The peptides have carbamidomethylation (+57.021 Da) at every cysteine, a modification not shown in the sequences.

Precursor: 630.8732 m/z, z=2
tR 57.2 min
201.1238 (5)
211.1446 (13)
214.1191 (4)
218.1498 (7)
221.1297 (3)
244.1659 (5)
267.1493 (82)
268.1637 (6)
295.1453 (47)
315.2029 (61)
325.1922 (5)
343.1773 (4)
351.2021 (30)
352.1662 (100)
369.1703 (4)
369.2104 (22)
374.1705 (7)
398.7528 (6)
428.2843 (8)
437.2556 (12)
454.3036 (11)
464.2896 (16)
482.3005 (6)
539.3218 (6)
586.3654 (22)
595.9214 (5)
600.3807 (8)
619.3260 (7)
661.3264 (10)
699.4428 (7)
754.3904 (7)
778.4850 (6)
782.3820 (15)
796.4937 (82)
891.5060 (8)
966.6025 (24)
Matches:
1. FFGLPLGTIPAK [99%]
Modifications: none; Monoisotopic mass: 1259.7278 Da; Matched intensity: 71%; From protein: Transferrin (LOC113509694, Q6UQ29); Location: 246-257; Taxon: Galleria mellonella
Ions assigned:
m/z 352.1662: b3
m/z 267.1493: a2
m/z 796.4937: y8
m/z 315.2029: y3
m/z 295.1453: b2
m/z 966.6025: y10
m/z 586.3654: y6
m/z 211.1446: internal LP
m/z 428.2843: y4
m/z 218.1498: y2
m/z 699.4428: y7
m/z 778.4850: y8-H2O
m/z 482.3005: internal PLGTI
m/z 398.7528: y8²⁺
m/z 201.1238: y2-NH3

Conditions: Sample organism: Galleria mellonella. Conditions of this sample: material: saliva; time: larva; medium: beeswax. The sample was digested using trypsin. The mass spectrometer was Q Exactive HF.